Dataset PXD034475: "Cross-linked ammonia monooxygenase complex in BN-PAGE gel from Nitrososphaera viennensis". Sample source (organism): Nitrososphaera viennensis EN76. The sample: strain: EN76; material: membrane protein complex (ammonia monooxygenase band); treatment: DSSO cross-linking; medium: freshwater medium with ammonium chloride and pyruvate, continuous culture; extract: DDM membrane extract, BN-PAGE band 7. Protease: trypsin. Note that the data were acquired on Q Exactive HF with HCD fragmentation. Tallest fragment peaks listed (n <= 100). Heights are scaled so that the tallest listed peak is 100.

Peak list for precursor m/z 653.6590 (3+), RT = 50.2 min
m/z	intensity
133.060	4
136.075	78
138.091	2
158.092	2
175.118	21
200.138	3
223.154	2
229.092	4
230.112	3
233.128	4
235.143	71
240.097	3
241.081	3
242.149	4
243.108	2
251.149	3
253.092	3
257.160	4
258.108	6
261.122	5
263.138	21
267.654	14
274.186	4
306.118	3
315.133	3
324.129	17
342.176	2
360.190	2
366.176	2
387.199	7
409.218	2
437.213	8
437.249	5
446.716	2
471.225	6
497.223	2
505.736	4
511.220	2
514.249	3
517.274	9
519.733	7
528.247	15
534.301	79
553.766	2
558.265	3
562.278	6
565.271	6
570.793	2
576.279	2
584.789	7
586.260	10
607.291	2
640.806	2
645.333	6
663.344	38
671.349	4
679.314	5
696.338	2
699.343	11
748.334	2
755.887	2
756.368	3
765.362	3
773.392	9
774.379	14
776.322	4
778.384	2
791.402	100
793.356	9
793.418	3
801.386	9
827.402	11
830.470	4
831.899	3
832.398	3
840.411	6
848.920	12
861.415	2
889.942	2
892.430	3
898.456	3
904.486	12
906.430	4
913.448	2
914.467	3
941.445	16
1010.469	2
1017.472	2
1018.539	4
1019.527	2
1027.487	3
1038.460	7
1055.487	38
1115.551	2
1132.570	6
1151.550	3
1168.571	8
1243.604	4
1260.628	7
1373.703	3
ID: YVADHIQNNIQEPYVR
Confidence: confident, 99%
Competing matches: nothing close
Mods: none
Calculated monoisotopic mass: 1957.9646 Da
Bond coverage: 14 of 15
From protein: Vitamin B12-dependent ribonucleotide reductase (nrdZ, A0A060HI75)
Location: 875-890
Taxon: Nitrososphaera viennensis
Assignments: 175.118 [y1]; 274.186 [y2]; 437.249 [y3]; 534.301 [y4]; 267.654 [y4 2+]; 663.344 [y5]; 791.402 [y6]; 904.486 [y7]; 1132.570 [y9]; 1260.628 [y10]; 1373.703 [y11]; 755.887 [y12 2+]; 848.920 [y14 2+]; 898.456 [y15 2+]; 263.138 [b2]; 586.260 [b5]; 699.343 [b6]; 827.402 [b7]; 941.445 [b8]; 471.225 [b8 2+]; 1055.487 [b9]; 528.247 [b9 2+]; 1168.571 [b10]; 584.789 [b10 2+]; 158.092 [y1-NH3]; 257.160 [y2-NH3]; 517.274 [y4-NH3]; 645.333 [y5-H2O]; 773.392 [y6-H2O]; 774.379 [y6-NH3]; 387.199 [y6-H2O 2+]; 1115.551 [y9-NH3]; 1243.604 [y10-NH3]; 840.411 [y14-NH3 2+]; 889.942 [y15-NH3 2+]; 1038.460 [b9-NH3]; 519.733 [b9-NH3 2+]; 1151.550 [b10-NH3]; 576.279 [b10-NH3 2+]; 235.143 [a2]; 558.265 [a5]; 671.349 [a6]; 913.448 [a8]; 1027.487 [a9]; 223.154 [int HI-CO]; 229.092 [int NN]; 230.112 [int QE-CO]; 233.128 [int PY-CO]; 240.097 [int QE-H2O]; 242.149 [int IQ]; 243.108 [int QN]; 251.149 [int HI]; 253.092 [int DH]; 258.108 [int QE]; 261.122 [int PY]; 324.129 [int ADH]; 342.176 [int NNI]; 360.190 [int PYV]; 366.176 [int DHI]; 437.213 [int ADHI]; 136.075 [imm Y]